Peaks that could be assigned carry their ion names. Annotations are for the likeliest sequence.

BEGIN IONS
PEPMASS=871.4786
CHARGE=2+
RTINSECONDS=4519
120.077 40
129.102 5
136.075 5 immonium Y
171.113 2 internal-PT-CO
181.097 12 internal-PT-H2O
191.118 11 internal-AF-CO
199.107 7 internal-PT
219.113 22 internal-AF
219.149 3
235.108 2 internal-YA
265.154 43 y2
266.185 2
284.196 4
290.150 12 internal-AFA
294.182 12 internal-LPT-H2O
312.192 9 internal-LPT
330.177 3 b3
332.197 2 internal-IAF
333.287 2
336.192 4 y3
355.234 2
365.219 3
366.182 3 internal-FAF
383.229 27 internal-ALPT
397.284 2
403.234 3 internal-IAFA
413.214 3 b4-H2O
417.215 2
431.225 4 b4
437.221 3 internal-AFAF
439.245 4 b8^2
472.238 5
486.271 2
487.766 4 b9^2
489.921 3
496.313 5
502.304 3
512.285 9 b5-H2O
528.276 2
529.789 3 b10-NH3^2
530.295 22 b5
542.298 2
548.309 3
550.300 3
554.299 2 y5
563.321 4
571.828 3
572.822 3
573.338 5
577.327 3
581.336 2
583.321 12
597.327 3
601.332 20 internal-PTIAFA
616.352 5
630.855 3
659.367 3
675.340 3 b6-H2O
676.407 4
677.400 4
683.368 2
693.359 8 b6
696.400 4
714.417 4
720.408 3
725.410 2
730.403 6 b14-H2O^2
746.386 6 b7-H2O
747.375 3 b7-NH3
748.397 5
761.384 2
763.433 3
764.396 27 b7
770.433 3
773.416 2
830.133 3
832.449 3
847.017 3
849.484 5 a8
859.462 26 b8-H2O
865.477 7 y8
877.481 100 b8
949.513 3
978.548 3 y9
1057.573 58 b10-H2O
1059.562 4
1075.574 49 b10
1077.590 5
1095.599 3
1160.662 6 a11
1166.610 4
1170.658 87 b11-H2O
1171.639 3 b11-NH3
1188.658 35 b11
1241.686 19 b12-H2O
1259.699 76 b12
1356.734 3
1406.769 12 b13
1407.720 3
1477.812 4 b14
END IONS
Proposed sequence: NSKTVYALPTIAFAFV [secure]
PTMs: none
Theoretical neutral mass: 1740.9451 Da
Share of listed intensity explained: 79%
Protein's organism: Homo sapiens
Neutral mass: 1740.943 Da
Order not fixed by the main ion series: N1-K3, F15-V16

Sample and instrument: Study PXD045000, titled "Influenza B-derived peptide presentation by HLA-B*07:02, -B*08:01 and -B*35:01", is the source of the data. The sample material stems from Homo sapiens. Recorded for this sample: strain: C1R.B*07:02; material: B-lymphoblastoid cells; genotype: transfected with HLA-B*07:02; treatment: uninfected; extract: HLA class I peptides immunopurified with W6/32 antibody; fraction: pool 8. Peptides analyzed as is, no protease digest. Spectrometer: Q Exactive.